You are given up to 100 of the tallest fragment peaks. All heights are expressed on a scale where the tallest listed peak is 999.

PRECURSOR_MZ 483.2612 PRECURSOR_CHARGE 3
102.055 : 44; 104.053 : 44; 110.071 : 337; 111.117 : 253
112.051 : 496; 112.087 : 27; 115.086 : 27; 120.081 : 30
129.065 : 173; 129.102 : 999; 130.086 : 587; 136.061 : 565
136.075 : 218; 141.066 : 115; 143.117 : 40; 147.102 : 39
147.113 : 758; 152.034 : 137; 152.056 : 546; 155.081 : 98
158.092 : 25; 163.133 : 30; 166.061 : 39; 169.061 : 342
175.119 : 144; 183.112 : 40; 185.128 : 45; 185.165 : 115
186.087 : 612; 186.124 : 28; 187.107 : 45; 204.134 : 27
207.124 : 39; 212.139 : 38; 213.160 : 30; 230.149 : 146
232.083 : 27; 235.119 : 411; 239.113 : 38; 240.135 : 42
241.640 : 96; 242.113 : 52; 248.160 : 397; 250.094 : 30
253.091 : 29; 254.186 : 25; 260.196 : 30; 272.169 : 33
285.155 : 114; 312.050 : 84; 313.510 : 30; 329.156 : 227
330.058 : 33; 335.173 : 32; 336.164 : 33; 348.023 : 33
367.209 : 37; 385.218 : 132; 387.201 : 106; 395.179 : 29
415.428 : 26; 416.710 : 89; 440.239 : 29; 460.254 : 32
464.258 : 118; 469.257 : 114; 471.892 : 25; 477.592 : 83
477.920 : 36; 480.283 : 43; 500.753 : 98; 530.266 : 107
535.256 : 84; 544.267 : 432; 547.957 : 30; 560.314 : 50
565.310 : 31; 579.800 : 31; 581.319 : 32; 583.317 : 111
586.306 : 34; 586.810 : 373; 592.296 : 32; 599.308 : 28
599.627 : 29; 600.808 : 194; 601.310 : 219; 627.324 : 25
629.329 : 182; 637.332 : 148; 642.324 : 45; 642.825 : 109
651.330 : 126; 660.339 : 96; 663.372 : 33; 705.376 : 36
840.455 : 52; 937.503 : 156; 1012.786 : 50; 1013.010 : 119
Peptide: RGDSPRYPASITK
Confidence: firm, 99%
Formula: C62H102N20O20 | Calculated mass: 1446.7579 Da | Matched intensity: 38% | Backbone bonds with an ion: 7 of 12 | Source protein: D-alanyl-D-alanine serine-type carboxypeptidase CrbA (crbA, A0A0H3C8K5) | Species: Caulobacter vibrioides | Neutral mass: 1446.762 Da | Stretches of unproven order: R1-D3, S4-R6, P8-A9
Fragment annotation: 147.113 y1, 248.160 y2, 560.314 y10 2+, 329.156 b3, 335.173 b6 2+, 416.710 b7 2+, 500.753 b9 2+, 544.267 b10 2+, 600.808 b11 2+, 651.330 b12 2+, 129.102 y1-H2O, 130.086 y1-NH3, 230.149 y2-H2O, 637.332 y12-H2O 2+, 535.256 b10-H2O 2+, 592.296 b11-NH3 2+, 642.324 b12-H2O 2+, 642.825 b12-NH3 2+, 112.087 imm(R-NH3), 136.075 imm(Y), 601.310 b11 2+ 13C

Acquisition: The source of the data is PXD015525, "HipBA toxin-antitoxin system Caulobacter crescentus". The sample was prepared from Caulobacter vibrioides NA1000. The sample: strain: NA1000; material: cells; genotype: wild type; time: exponential phase; medium: PYE; extract: SCX fraction, IMAC phosphopeptide enrichment. For digestion, trypsin was used. The spectra come from Q Exactive, and fragmentation was by HCD.